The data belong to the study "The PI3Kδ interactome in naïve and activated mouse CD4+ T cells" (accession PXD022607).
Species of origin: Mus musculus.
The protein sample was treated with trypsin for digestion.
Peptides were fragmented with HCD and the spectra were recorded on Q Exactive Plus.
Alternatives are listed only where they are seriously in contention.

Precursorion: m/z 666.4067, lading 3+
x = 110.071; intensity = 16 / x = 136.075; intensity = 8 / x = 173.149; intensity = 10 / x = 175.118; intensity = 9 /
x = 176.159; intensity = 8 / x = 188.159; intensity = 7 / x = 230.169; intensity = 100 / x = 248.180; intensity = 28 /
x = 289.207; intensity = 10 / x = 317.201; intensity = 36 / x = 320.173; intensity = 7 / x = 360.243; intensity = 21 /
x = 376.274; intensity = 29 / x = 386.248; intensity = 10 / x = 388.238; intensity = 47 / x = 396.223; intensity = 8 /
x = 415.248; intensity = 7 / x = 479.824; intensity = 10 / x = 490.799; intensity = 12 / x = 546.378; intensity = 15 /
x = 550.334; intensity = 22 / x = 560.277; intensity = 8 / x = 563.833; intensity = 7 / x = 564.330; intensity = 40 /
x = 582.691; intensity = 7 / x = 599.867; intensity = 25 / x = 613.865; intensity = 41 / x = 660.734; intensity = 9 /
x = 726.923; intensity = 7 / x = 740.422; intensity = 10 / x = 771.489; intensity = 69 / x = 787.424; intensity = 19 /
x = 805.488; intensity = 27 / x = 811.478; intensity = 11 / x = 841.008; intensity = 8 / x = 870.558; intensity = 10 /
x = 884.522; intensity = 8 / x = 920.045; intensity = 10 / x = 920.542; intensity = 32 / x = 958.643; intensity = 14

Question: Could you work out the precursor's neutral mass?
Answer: 1996.198 Da, calculated as (m/z − 1.00728) × 3.

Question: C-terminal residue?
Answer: Lysine, K.

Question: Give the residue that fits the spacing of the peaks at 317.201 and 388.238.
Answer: The observed gap, 71.037, agrees with the residue mass of alanine (A), 71.037.

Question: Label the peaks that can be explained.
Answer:
376.27 y1 +K(tmt)
546.38 y2 +K(ac)
771.49 y4 +PQ
386.25 y4++
870.56 y5 +V
805.49 y11++
841.01 y12++ +A
317.20 b1 +(tmt)-S
388.24 b2 +A
564.33 b8++
613.87 b9++ +V
811.48 b12++ +PQK(ac)
289.21 a1
360.24 a2
660.73 precursor-NH3+++
396.22 int(PQK(ac))
740.42 int(PGGGNK(tmt))
230.17 whole tag

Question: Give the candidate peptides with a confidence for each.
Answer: (tmt)-SAPGGGNK(tmt)VPQK(ac)K(tmt)
Est. probability: 90%
Competing matches: -

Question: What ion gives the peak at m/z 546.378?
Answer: m/z 546.378 represents y2, namely the last 2 residues (KK), charge 1+.